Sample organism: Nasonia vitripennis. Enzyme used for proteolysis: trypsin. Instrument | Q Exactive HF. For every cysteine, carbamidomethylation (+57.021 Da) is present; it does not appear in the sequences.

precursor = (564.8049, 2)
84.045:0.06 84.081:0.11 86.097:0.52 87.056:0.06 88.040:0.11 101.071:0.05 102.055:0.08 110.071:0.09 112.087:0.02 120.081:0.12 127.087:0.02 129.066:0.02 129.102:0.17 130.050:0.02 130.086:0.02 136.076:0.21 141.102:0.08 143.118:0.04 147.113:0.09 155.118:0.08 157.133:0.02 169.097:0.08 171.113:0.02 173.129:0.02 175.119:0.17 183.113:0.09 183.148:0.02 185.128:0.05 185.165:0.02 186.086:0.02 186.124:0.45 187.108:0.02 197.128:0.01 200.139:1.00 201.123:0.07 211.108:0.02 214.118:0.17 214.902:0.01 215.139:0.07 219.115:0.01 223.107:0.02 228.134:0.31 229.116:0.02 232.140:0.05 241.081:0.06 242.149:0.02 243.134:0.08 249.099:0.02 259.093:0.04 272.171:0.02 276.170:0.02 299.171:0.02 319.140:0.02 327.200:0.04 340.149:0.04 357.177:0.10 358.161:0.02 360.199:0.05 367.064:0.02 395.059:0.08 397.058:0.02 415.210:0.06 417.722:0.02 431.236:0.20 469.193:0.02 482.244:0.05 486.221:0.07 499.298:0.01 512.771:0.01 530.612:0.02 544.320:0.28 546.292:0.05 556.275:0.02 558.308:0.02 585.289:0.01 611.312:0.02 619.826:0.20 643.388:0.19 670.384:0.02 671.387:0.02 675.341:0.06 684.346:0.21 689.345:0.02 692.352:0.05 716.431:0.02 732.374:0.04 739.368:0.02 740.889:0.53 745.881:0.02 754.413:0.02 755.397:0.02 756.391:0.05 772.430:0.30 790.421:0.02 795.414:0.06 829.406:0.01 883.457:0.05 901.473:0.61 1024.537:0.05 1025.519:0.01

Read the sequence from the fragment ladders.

The neutral mass is 1127.595 Da for the 2+ precursor at m/z 564.8049.

Start at 19.018 (water plus a proton) and follow the y series from the C-terminus:
y1 175.119: +156.101 = R
y2 232.140: +57.021 = G
y3 360.199: +128.059 = Q
y4 431.236: +71.037 = A
y5 544.320: +113.084 = L/I
y6 643.388: +99.068 = V
y7 772.430: +129.042 = E
y8 901.473: +129.043 = E
From the final y ion to the full peptide (MH+): 227.13 = maybe A + R, or L/I + N, or Q + V; order not shown

b ladder as read from the N-terminus, with a proton (1.007) as the base:
b2 228.134: +227.127 = maybe A + R, or L/I + N, or Q + V; order not shown
b3 357.177: +129.043 = E
b4 486.221: +129.044 = E
b5 585.289: +99.068 = V

What the steps support is [227.127]EEVLAQGR; they leave the rest open. L = Leu or Ile.

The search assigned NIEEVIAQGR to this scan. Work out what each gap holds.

227.127: NI, 227.127 by calculation
Its calculated mass is 1127.593 Da, and the precursor gives 1127.595.

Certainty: 0.99
Peaks accounted for: Imm-E-H2O at 84.045, Imm-L/I at 86.097, a1 at 87.056, Imm-Q at 101.071, Imm-E at 102.055, Imm-R-NH3 at 112.087, internal-IA-CO at 157.133, y1 at 175.119, internal-IA at 185.128, internal-QG at 186.086, a2 at 200.139, b2-NH3 at 211.108, internal-IE-CO at 215.139, b2 at 228.134, y2 at 232.140, internal-EE-H2O at 241.081, internal-IE at 243.134, internal-EE at 259.093, b3-NH3 at 340.149, b3 at 357.177, internal-EEV at 358.161, y3 at 360.199, y4 at 431.236, b4-NH3 at 469.193, b4 at 486.221, y5 at 544.320, b5 at 585.289, y6 at 643.388, y7-H2O at 754.413, y7-NH3 at 755.397, y7 at 772.430, y8-H2O at 883.457, y8 at 901.473